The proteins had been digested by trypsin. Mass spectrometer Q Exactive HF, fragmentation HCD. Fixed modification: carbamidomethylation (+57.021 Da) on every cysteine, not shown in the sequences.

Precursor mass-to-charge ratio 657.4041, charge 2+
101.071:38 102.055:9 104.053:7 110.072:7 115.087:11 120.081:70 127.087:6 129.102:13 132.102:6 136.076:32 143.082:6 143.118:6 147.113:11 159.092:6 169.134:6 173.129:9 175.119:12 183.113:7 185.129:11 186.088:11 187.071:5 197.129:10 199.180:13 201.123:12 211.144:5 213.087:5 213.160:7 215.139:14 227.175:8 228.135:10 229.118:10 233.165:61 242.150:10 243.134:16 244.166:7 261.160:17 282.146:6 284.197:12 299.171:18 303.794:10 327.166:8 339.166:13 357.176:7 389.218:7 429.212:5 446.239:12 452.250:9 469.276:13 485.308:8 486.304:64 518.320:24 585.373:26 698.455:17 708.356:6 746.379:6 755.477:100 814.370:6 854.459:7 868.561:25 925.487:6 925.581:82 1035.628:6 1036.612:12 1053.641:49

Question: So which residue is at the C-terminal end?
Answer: It is arginine (R).

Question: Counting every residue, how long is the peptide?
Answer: It has 12 residues.

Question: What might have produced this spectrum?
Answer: FIQGLGLVPTLR
Certainty: confident, 99%
Other candidates: n/a

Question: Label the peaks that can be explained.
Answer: imm. Q 101.071, imm. F 120.081, int(VP-CO) 169.134, y(1) 175.119, int(QG) 186.088, int(VP) 197.129, int(LV) 213.160, int(TL) 215.139, int(GLG) 228.135, a(2) 233.165, int(IQ) 242.150, b(2) 261.160, int(LGL) 284.197, int(IQG) 299.171, b(3) 389.218, b(4)-NH3 429.212, b(4) 446.239, y(4)-NH3 469.276, y(4) 486.304, y(10)-H2O 2+ 518.320, y(5) 585.373, y(6) 698.455, y(7) 755.477, y(8) 868.561, y(9) 925.581, y(10)-H2O 1035.628, y(10)-NH3 1036.612, y(10) 1053.641

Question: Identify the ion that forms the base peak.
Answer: Ion y(7) is the peak at m/z 755.477: the last 7 residues (GLVPTLR), charge 1+.

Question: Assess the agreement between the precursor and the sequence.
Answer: The calculated m/z comes out at 657.4006, for an error of +5.3 ppm.